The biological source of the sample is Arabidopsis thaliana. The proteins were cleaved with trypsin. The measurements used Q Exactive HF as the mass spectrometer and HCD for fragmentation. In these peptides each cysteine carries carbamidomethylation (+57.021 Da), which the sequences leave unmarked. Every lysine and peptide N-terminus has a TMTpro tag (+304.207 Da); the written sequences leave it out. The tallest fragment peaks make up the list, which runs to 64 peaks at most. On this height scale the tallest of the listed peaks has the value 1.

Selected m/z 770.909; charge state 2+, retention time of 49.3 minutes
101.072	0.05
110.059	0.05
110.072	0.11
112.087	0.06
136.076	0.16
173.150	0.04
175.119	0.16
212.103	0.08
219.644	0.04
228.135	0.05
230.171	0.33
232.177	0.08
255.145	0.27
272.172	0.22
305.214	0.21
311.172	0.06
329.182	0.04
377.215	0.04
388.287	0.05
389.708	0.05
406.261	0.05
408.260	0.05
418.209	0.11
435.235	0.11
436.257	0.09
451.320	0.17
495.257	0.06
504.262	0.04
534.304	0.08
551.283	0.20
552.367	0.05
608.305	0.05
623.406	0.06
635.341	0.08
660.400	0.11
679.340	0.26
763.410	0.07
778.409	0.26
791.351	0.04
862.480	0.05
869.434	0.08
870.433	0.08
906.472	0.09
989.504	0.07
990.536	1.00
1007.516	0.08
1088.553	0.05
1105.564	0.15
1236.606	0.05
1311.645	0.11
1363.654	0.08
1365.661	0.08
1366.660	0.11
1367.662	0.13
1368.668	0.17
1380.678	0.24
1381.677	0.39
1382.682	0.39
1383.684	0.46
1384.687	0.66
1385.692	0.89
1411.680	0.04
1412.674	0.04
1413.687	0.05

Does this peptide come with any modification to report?
Nope.

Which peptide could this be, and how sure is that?
MDGAVQTVYPR - 0.99

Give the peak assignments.
y9: 990.536
y2-NH3: 255.145
b4: 679.340
b5: 778.409
y2: 272.172
cleaved tag: 305.214
b2: 551.283
y1: 175.119
Imm-Y: 136.076
y10: 1105.564
y3-NH3: 418.209
y3: 435.235
b1: 436.257
b6: 906.472
b7: 1007.516
y4: 534.304
y6: 763.410
b7-H2O: 989.504
Imm-R-NH3: 112.087
internal VQT-H2O: 311.172
internal GAV: 228.135
Imm-Q: 101.072
b3: 608.305
a1: 408.260
y7: 862.480
internal VQT: 329.182

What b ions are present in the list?
b1, b2, b3, b4, b5, b6 and b7.